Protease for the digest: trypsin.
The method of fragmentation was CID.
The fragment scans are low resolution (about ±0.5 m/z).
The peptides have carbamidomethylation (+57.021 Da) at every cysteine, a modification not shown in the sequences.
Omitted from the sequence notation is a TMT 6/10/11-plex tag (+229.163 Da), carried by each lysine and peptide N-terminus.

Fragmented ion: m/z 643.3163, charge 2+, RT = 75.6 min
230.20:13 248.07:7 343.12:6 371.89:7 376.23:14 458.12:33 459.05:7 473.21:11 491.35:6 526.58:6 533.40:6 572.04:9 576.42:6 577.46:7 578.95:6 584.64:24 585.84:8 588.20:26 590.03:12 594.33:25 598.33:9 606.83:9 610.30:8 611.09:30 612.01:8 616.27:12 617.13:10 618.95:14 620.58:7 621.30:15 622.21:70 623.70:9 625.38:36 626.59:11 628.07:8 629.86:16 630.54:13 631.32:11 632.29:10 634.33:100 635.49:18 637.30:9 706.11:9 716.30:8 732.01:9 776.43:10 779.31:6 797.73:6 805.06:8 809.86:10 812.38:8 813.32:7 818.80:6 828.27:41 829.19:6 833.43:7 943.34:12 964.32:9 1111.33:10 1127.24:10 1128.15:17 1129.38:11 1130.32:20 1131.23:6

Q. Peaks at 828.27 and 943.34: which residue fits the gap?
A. Gap 115.07: aspartate (D), residue mass 115.03.

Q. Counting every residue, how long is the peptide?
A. Residue count: 8.

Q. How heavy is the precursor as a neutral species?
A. With 1.00728 as the proton mass, (m/z − 1.00728) × 2 = 1284.618 Da.

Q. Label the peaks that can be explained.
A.
y6: 828.27
y7: 943.34
b1: 343.12
b2: 458.12
b3: 572.04
b5: 833.43
b6: 964.32
b7: 1111.33
p-H2O 2+: 634.33
b2 iso1: 459.05
y6 iso1: 829.19

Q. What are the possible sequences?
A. LDNCTMFR
How sure: very strong